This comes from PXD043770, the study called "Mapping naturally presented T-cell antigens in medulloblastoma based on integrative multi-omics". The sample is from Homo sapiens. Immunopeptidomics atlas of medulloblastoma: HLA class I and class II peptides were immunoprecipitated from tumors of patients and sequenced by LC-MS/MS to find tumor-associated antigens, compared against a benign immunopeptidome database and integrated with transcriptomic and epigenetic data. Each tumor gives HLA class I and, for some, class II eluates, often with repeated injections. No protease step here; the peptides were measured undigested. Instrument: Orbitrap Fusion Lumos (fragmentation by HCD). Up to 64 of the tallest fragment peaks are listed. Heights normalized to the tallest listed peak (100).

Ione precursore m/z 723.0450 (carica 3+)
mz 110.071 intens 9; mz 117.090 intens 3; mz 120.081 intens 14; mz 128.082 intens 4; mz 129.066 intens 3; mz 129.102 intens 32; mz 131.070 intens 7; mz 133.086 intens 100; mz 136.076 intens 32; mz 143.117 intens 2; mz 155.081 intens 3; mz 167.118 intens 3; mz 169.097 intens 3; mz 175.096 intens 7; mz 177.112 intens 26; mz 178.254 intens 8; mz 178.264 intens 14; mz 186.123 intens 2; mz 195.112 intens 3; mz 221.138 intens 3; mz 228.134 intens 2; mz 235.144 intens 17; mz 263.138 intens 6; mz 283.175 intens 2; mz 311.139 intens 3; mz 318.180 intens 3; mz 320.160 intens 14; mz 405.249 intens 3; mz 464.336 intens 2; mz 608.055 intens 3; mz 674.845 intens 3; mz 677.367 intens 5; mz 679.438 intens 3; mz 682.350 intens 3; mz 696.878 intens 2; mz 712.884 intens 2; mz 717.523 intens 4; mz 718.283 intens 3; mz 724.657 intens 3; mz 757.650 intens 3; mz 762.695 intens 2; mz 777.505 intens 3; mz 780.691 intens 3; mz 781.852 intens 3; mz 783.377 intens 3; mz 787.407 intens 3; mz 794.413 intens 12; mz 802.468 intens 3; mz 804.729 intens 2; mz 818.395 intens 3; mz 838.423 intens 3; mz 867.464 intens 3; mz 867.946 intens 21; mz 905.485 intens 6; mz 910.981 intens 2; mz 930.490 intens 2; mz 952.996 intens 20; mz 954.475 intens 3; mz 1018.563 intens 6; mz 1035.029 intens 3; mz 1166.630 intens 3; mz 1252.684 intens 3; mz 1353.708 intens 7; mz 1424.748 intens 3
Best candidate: VYGIFYATSFLDLYRNPK (confidence 99%)
Mods: none
Chemical formula: C105H151N23O27
Calculated monoisotopic mass: 2166.1150 Da
Precursor mass error: -0.8 ppm
Explained intensity: 42%
Protein match: Sortilin-related receptor (SORL1, Q92673)
Taxon: Homo sapiens
Ions assigned:
  136.076 immonium Y
  129.102 y1-H2O
  867.946 y14++
  952.996 y16++
  235.144 a2
  120.081 immonium F
  320.160 b3
  794.413 y13++
  1353.708 y11
  263.138 b2
  1018.563 y8
  905.485 y7
  677.367 y5
  1424.748 y12
  1252.684 y10
  318.180 int(GIF)
  712.884 y12++